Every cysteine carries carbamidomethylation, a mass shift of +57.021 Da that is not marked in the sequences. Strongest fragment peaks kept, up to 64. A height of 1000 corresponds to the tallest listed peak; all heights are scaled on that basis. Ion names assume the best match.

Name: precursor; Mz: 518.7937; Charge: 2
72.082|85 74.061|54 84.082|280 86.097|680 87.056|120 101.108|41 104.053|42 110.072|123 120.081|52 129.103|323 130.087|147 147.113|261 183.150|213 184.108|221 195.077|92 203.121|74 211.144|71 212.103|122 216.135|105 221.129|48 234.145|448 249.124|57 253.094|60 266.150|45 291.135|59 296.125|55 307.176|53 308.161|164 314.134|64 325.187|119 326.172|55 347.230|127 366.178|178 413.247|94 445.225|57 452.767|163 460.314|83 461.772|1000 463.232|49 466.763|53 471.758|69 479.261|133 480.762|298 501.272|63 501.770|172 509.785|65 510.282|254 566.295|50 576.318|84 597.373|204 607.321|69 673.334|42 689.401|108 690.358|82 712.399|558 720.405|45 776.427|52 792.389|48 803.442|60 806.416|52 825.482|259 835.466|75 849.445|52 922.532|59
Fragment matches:
| m/z | ion |
|---|---|
| 147.11 | y1 +K |
| 234.15 | y2 +S |
| 347.23 | y3 +L |
| 460.31 | y4 +L |
| 597.37 | y5 +H |
| 712.40 | y6 +D |
| 825.48 | y7 +I |
| 413.25 | y7 2+ |
| 922.53 | y8 +P |
| 461.77 | y8 2+ |
| 212.10 | b2 +NP |
| 325.19 | b3 +I |
| 690.36 | b6 +DHL |
| 803.44 | b7 +L |
| 129.10 | y1-H2O |
| 130.09 | y1-NH3 |
| 216.14 | y2-H2O |
| 452.77 | y8-H2O 2+ |
| 195.08 | b2-NH3 |
| 307.18 | b3-H2O |
| 308.16 | b3-NH3 |
| 673.33 | b6-NH3 |
| 87.06 | a1 |
| 184.11 | a2 |
| 509.79 | precursor-H2O 2+ |
| 510.28 | precursor-NH3 2+ |
| 183.15 | int PI-CO |
| 211.14 | int PI |
| 253.09 | int DH |
| 326.17 | int PID |
| 366.18 | int IDH |
| 463.23 | int PIDH |
| 479.26 | int IDHL |
| 576.32 | int PIDHL |
| 689.40 | int PIDHLL |
| 84.08 | imm K-NH3 |
| 86.10 | imm L/I |
| 101.11 | imm K |
| 110.07 | imm H |
Peptide call: NPIDHLLSK
Match probability: 0.99
Elemental formula: C46H77N13O14
Intensity explained: 80%
Cleavages seen: 8 of 8
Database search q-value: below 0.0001
From protein: Glutathione hydrolase proenzyme (ggt, A0A6L9JMZ4)
Residues whose order the peaks leave open: none

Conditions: Sample source (organism): Photorhabdus laumondii. The proteins had been digested by trypsin. Spectra were acquired on Q Exactive.